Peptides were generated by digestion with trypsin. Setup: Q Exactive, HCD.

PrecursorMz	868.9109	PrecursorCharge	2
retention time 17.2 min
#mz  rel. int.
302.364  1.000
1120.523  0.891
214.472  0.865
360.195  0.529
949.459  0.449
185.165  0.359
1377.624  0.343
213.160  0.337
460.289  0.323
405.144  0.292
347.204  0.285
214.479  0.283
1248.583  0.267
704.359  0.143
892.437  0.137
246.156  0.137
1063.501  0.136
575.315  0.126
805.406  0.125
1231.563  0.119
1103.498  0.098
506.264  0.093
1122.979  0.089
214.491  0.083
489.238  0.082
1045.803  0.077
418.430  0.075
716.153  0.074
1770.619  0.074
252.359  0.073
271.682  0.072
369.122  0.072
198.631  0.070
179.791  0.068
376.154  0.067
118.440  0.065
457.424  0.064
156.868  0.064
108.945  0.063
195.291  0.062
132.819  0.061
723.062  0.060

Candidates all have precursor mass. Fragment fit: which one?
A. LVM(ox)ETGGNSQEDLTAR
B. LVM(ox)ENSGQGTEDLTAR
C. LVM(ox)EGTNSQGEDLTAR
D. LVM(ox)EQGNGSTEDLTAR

D, namely LVM(ox)EQGNGSTEDLTAR.

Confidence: firm
Ion assignments: 185.165 -> a2+, 213.160 -> b2+, 246.156 -> y2+, 347.204 -> y3+, 360.195 -> b3+, 376.154 -> int(VM(ox)E), 405.144 -> int(M(ox)EQ), 460.289 -> y4+, 489.238 -> b4+, 575.315 -> y5+, 704.359 -> y6+, 805.406 -> y7+, 892.437 -> y8+, 949.459 -> y9+, 1063.501 -> y10+, 1103.498 -> y11-NH3+, 1120.523 -> y11+, 1231.563 -> y12-NH3+, 1248.583 -> y12+, 1377.624 -> y13+